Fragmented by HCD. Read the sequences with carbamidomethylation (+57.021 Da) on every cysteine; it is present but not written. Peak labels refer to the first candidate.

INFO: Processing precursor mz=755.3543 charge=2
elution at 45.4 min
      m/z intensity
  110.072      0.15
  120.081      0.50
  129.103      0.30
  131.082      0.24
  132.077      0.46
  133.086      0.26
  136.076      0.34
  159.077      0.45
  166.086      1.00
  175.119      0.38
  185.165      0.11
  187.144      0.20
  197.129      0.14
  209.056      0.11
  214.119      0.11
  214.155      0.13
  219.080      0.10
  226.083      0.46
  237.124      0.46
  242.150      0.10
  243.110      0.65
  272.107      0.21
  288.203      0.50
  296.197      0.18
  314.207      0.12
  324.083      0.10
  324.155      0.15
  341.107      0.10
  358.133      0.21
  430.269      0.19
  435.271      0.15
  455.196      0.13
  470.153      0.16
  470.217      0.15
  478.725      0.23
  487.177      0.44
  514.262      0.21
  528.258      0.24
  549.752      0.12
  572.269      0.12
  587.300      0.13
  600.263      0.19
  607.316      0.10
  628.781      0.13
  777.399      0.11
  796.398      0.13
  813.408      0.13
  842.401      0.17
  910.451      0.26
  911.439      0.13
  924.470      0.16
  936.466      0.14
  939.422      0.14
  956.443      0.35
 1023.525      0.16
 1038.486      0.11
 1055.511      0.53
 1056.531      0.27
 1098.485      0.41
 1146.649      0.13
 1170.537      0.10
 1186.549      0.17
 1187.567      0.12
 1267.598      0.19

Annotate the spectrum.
[(166.086, "y1"), (237.124, "y2"), (324.155, "y3"), (455.196, "y4"), (796.398, "y7"), (910.451, "y8"), (1023.525, "y9"), (1267.598, "y11"), (243.110, "b2"), (358.133, "b3"), (487.177, "b4"), (600.263, "b5"), (842.401, "b7"), (956.443, "b8"), (478.725, "b8++"), (1055.511, "b9"), (528.258, "b9++"), (1186.549, "b10"), (226.083, "b2-NH3"), (341.107, "b3-NH3"), (470.153, "b4-NH3"), (939.422, "b8-NH3"), (470.217, "b8-NH3++"), (1038.486, "b9-NH3"), (628.781, "b11-NH3++"), (572.269, "a5"), (131.082, "internal SA-CO"), (159.077, "internal SA"), (214.119, "internal NV"), (219.080, "internal MS"), (120.081, "Imm-F")]

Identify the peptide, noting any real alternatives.
NQDEINKNVMSAF (99%)

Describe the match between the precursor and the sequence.
Calculated m/z 755.3537 implies an error of +0.7 ppm.

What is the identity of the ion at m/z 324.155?
The signal at m/z 324.155 is annotated y3: the last 3 residues (SAF), charge 1+.

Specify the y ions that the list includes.
y1, y2, y3, y4, y7, y8, y9 and y11.